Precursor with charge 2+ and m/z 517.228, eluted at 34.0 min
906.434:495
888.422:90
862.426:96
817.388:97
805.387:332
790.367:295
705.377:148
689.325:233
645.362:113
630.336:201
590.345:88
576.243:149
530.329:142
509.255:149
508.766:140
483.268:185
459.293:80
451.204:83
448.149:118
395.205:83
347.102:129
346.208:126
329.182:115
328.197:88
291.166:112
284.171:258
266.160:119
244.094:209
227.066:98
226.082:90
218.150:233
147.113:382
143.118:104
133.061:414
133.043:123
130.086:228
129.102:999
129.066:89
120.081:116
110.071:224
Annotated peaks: 147.113 (y1 +K); 284.171 (y2 +H); 483.268 (y4 +AQ); 630.336 (y5 +F); 790.367 (y6 +C(cam)); 244.094 (b2 +DQ); 129.102 (y1-H2O); 130.086 (y1-NH3); 266.160 (y2-H2O); 395.205 (y3-NH3); 451.204 (y7-NH3²⁺); 226.082 (b2-H2O); 227.066 (b2-NH3); 110.071 (imm. H); 120.081 (imm. F); 133.043 (imm. C(cam))
Sequences that fit:
* DQC(cam)FAQHK: 0.99
Modified residues: carbamidomethylation on C3; Theoretical neutral mass: 1032.4447 Da; Protein: HAUS augmin-like complex subunit 7 (Haus7, Q8BKT8); Location: 232-239; Organism: Mus musculus; Neutral mass: 1032.441 Da; Order not fixed by the main ion series: D1-Q2, A5-Q6

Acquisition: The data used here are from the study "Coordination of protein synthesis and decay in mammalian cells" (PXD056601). Species sampled: Mus musculus. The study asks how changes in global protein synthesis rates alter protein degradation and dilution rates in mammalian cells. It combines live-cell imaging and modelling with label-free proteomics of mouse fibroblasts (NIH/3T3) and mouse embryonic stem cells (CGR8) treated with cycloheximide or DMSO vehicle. The enzyme used for digestion was trypsin. The instrument was Orbitrap Exploris 480, and the fragmentation method was HCD.